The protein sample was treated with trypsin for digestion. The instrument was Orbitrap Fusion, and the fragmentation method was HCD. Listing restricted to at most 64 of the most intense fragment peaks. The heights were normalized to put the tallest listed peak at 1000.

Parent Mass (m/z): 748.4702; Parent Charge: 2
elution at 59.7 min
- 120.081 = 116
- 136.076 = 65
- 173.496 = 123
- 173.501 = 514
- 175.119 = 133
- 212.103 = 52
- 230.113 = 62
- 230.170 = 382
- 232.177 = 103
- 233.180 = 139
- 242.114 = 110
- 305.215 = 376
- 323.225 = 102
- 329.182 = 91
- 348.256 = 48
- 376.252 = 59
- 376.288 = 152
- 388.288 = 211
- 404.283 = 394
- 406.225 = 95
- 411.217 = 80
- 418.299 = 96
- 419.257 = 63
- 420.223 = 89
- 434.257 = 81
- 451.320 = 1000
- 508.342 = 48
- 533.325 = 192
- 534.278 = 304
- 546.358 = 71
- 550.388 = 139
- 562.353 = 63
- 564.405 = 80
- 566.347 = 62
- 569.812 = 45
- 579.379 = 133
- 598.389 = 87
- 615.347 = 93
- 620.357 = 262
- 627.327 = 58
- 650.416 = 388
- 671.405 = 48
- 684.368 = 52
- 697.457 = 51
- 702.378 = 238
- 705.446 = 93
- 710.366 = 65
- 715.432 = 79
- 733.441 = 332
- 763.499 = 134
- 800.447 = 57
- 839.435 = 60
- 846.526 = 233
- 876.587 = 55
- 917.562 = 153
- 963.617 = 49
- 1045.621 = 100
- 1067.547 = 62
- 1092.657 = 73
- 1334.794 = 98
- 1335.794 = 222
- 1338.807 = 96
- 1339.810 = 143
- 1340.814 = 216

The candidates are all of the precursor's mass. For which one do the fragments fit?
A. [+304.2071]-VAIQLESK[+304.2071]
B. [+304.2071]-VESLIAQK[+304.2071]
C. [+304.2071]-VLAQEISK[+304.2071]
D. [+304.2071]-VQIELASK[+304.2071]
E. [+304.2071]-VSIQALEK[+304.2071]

Candidate B. b and y ions matched to peaks: 4 for A, 14 for B, 4 for C, 4 for D and 4 for E.

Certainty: secure
Peaks accounted for: {"451.32": "y1", "579.38": "y2", "650.42": "y3", "763.50": "y4", "876.59": "y5", "963.62": "y6", "1092.66": "y7", "404.28": "b1", "533.33": "b2", "620.36": "b3", "733.44": "b4", "846.53": "b5", "917.56": "b6", "1045.62": "b7", "562.35": "y2-NH3", "715.43": "b4-H2O", "376.29": "a1", "705.45": "a4", "305.22": "whole tag"}